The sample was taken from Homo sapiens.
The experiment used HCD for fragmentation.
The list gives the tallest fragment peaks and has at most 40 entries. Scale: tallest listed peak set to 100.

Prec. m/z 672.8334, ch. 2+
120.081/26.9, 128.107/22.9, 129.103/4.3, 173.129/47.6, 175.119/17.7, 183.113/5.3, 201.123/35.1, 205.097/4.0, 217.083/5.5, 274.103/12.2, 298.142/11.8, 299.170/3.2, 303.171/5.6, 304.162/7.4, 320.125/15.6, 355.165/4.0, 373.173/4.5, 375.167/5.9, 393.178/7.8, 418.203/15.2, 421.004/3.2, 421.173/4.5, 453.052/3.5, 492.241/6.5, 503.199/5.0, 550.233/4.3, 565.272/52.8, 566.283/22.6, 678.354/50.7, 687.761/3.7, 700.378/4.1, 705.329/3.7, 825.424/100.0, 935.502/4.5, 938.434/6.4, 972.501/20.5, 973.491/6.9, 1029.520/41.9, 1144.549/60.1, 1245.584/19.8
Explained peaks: 120.08 = F immonium, 173.13 = a2, 175.12 = y1, 183.11 = b2-H2O, 201.12 = b2, 205.10 = internal-GF, 217.08 = internal-TD, 274.10 = internal-TDG, 298.14 = b3-H2O, 304.16 = y2, 320.13 = internal-DGF, 355.17 = b4-H2O, 373.17 = b4, 418.20 = y3, 421.17 = internal-TDGF, 565.27 = y4, 678.35 = y5, 825.42 = y6, 972.50 = y7, 1029.52 = y8, 1144.55 = y9, 1245.58 = y10
Interpretation: VTDGFFIFNER (prob. 99%)
Mods: none
Elemental formula: C63H89N15O18
Calculated monoisotopic mass: 1343.6510 Da
Error: +0.9 ppm
Matched intensity: 82%
Cleavages seen: 10 of 10
Protein's organism: Homo sapiens
Order taken from the database: none